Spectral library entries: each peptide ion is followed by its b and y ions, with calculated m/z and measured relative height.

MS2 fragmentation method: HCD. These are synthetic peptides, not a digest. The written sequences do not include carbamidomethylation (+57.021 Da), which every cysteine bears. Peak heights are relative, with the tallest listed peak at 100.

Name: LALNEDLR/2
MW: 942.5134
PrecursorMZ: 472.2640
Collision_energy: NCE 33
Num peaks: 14
175.119 10 y1
185.128 47 b2
288.203 70 y2
298.213 2 b3
323.661 1 y5^2
380.203 3 y6^2
403.230 11 y3
412.255 1 b4
415.722 1 y7^2
532.273 21 y4
646.315 84 y5
656.325 1 b6
759.400 100 y6
830.437 60 y7

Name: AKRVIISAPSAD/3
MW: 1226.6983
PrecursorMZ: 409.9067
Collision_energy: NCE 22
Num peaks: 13
134.045 100 y1
205.082 20 y2
384.758 1 b7^2
389.167 2 y4
420.277 24 b8^2
455.309 1 b4
468.803 17 b9^2
512.319 52 b10^2
547.838 30 b11^2
568.393 2 b5
681.477 4 b6
768.509 1 b7
839.546 17 b8

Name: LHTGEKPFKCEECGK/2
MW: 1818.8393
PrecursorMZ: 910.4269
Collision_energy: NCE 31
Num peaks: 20
204.134 8 y2
251.150 100 b2
352.198 30 b3
364.165 30 y3
493.208 12 y4
538.262 32 b5
622.250 9 y5
666.357 32 b6
734.832 5 y12^2
782.281 23 y6
785.355 70 y13^2
808.863 8 b13^2
837.374 14 b14^2
853.885 56 y14^2
1154.497 92 y9
1282.592 26 y10
1327.646 7 b11
1456.689 11 b12
1468.656 31 y12
1569.704 45 y13

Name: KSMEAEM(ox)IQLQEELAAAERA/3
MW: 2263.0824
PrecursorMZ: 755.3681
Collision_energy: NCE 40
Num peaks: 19
216.134 10 b2
246.156 32 y2
375.199 21 y3
412.170 17 b7^2
446.236 52 y4
476.217 10 b4
517.273 83 y5
547.254 20 b5
588.310 100 y6
676.297 41 b6
701.394 61 y7
823.332 48 b7
830.437 41 y8
936.417 23 b8
959.465 51 y17^2
959.479 51 y9
1064.475 21 b9
1087.538 28 y10
1200.622 16 y11

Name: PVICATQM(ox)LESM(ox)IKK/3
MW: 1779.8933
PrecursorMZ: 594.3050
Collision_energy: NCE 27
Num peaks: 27
147.113 6 y1
197.128 37 b2
275.208 4 y2
310.213 10 b3
311.683 1 y5^2
388.292 1 y3
432.747 2 y7^2
470.243 4 b4
506.264 7 y8^2
535.327 2 y4
541.280 7 b5
570.294 3 y9^2
620.817 5 y10^2
622.359 14 y5
642.328 6 b6
656.336 10 y11^2
736.351 41 y12^2
751.402 23 y6
770.387 13 b7
792.893 100 y13^2
842.428 20 y14^2
864.486 15 y7
917.422 9 b8
1011.521 12 y8
1030.506 1 b9
1139.580 1 y9
1311.665 3 y11

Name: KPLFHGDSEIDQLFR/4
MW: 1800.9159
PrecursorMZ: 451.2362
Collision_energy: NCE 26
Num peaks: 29
161.597 1 y2^2
175.119 17 y1
218.139 3 y3^2
226.155 2 b2
282.169 2 y4^2
312.187 1 b5^2
322.187 81 y2
339.239 2 b3
339.682 2 y5^2
340.698 1 b6^2
396.224 1 y6^2
398.211 7 b7^2
435.271 57 y3
441.727 16 b8^2
486.307 3 b4
506.248 100 b9^2
562.790 25 b10^2
563.330 29 y4
620.304 30 b11^2
623.366 4 b5
658.815 1 y11^2
678.357 18 y5
684.333 9 b12^2
791.441 1 y6
795.415 3 b7
882.447 2 b8
1011.489 14 b9
1124.573 1 b10
1239.600 2 b11

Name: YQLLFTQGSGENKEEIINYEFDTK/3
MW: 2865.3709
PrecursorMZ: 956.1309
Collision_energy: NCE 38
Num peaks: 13
147.113 20 y1
248.160 45 y2
292.129 100 b2
363.187 16 y3
405.213 35 b3
510.256 33 y4
639.298 17 y5
802.362 16 y6
916.405 23 y7
1029.489 12 y8
1142.573 7 y9
1271.615 6 y10
1400.658 5 y11

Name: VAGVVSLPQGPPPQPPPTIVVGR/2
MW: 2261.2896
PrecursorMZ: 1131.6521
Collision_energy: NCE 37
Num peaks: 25
171.113 7 b2
175.119 7 y1
228.134 32 b3
232.140 8 y2
327.203 25 b4
331.209 6 y3
426.271 4 b5
430.277 11 y4
543.361 4 y5
626.387 2 b7
629.369 20 y12^2
677.896 11 y13^2
706.406 2 y14^2
741.462 5 y7
818.962 6 y16^2
838.515 15 y8
935.567 100 y9
1046.599 3 y21^2
1063.626 2 y10
1160.679 23 y11
1257.731 28 y12
1354.784 39 y13
1411.806 20 y14
1539.864 3 y15
1636.917 67 y16

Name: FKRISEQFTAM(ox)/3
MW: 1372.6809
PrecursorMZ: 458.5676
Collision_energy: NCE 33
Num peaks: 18
166.053 100 y1
216.640 1 b3^2
237.090 17 y2
273.182 1 b4^2
276.171 1 b2
316.698 1 b5^2
338.138 1 y3
381.219 4 b6^2
432.272 3 b3
445.248 20 b7^2
518.782 14 b8^2
545.356 2 b4
569.306 7 b9^2
604.825 5 b10^2
632.388 3 b5
761.430 9 b6
889.489 16 b7
1036.557 3 b8

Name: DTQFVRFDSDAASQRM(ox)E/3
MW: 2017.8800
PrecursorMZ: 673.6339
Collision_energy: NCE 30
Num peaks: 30
148.060 86 y1
217.082 32 b2
290.131 4 y4^2
295.096 4 y2
333.647 19 y5^2
345.140 26 b3
369.166 11 y6^2
404.685 4 y7^2
451.197 22 y3
462.198 3 y8^2
492.209 18 b4
548.757 5 b9^2
579.255 31 y4
591.277 5 b5
606.270 13 b10^2
641.789 9 b11^2
666.288 100 y5
714.812 26 y12^2
737.325 61 y6
747.378 7 b6
764.346 39 y13^2
808.362 27 y7
837.881 75 y14^2
894.447 11 b7
901.910 38 y15^2
1009.474 12 b8
1096.506 4 b9
1211.533 23 b10
1282.570 10 b11
1353.607 4 b12

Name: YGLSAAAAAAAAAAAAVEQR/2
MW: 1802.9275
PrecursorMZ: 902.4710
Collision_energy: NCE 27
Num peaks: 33
175.119 5 y1
221.092 5 b2
303.178 14 y2
334.176 5 b3
421.208 6 b4
432.220 22 y3
492.245 11 b5
531.289 18 y4
563.282 19 b6
602.326 28 y5
634.320 26 b7
673.363 39 y6
705.357 33 b8
744.400 49 y7
776.394 35 b9
815.437 65 y8
847.431 30 b10
886.474 85 y9
918.468 24 b11
957.511 93 y10
989.505 18 b12
1028.548 100 y11
1060.542 11 b13
1099.585 93 y12
1131.579 7 b14
1170.623 78 y13
1202.616 4 b15
1241.660 55 y14
1273.654 3 b16
1312.697 31 y15
1372.722 2 b17
1383.734 11 y16
1470.766 5 y17

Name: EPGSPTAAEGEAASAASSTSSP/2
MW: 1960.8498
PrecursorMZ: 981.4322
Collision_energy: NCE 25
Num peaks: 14
116.071 63 y1
203.103 78 y2
478.214 16 y5
636.284 15 y7
640.294 18 b7
711.331 42 b8
794.353 23 y9
840.373 43 b9
897.395 41 b10
1026.438 51 b11
1097.475 48 b12
1168.512 100 b13
1255.544 49 b14
1397.618 75 b16